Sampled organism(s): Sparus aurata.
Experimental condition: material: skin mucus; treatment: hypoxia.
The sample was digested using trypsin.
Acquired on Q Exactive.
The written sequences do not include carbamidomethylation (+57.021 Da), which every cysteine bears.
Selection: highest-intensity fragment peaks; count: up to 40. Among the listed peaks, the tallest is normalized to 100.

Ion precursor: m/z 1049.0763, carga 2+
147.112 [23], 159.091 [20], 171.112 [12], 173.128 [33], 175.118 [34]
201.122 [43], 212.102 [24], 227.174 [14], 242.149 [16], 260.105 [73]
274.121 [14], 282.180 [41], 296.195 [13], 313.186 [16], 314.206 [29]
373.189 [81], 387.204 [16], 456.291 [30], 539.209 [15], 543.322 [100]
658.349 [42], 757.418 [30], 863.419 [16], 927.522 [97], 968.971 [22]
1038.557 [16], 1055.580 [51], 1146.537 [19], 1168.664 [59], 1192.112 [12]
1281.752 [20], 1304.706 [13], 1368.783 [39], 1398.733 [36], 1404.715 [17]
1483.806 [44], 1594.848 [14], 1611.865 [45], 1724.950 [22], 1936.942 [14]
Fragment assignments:
m/z 175.118: y1 +R
m/z 456.291: y4 +PAL
m/z 543.322: y5 +S
m/z 658.349: y6 +D
m/z 757.418: y7 +V
m/z 927.522: y9 +GL
m/z 1055.580: y10 +Q
m/z 1168.664: y11 +L
m/z 1281.752: y12 +L
m/z 1368.783: y13 +S
m/z 1483.806: y14 +D
m/z 1611.865: y15 +Q
m/z 1724.950: y16 +L
m/z 260.105: b2 +VC
m/z 373.189: b3 +L
m/z 1038.557: y10-NH3
m/z 1594.848: y15-NH3
m/z 171.112: int(GL)
m/z 173.128: int(SL-CO)
m/z 201.122: int(SL)
m/z 227.174: int(LL)
m/z 242.149: int(LQ)
m/z 274.121: int(CL)
m/z 282.180: int(PAL)
m/z 296.195: int(SLL-H2O)
m/z 314.206: int(SLL)
m/z 387.204: int(CLL)
Suggested sequence: VCLLQDSLLQGLVDSPALR, 0.99
Formula: C91H157N25O29S
Precursor error: +3.8 ppm
Explained intensity: 81%
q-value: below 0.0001
Protein: Fatty acid synthase (FASN, A0A671VFH0)
Residues: 1215-1233
Precursor neutral mass: 2096.138 Da